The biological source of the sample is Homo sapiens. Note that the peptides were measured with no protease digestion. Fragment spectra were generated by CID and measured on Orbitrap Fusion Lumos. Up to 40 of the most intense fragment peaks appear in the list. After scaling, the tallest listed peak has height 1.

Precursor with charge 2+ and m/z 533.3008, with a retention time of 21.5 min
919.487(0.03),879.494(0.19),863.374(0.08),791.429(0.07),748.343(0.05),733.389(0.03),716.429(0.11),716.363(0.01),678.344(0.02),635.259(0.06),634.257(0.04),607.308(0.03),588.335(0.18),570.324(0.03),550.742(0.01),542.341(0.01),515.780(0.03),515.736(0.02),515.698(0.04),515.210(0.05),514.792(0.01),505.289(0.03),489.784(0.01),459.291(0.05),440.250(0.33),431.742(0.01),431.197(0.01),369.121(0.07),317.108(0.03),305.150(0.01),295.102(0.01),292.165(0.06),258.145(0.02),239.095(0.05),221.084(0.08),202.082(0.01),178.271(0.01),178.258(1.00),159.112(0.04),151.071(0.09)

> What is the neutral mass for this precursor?
1064.587 Da, obtained as 2 × (m/z − 1.00728).

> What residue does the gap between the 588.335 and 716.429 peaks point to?
The step is 128.094; lysine (K) has residue mass 128.095 and matches it.

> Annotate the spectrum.
a2: 159.112
y2-NH3: 258.145
y7^2+: 440.250
y4: 459.291
y8^2+: 489.784
y5-H2O: 570.324
y5: 588.335
b5: 607.308
b6: 678.344
y6: 716.429
b7: 791.429
y7: 879.494
b8: 919.487

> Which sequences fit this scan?
SVYKEAIQK, very high, 99%

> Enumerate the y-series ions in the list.
y4, y5, y6, y7 and y8.

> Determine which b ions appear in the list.
b5, b6, b7 and b8.

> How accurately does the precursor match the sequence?
The m/z should be 533.3006 in theory, so the error is +0.4 ppm.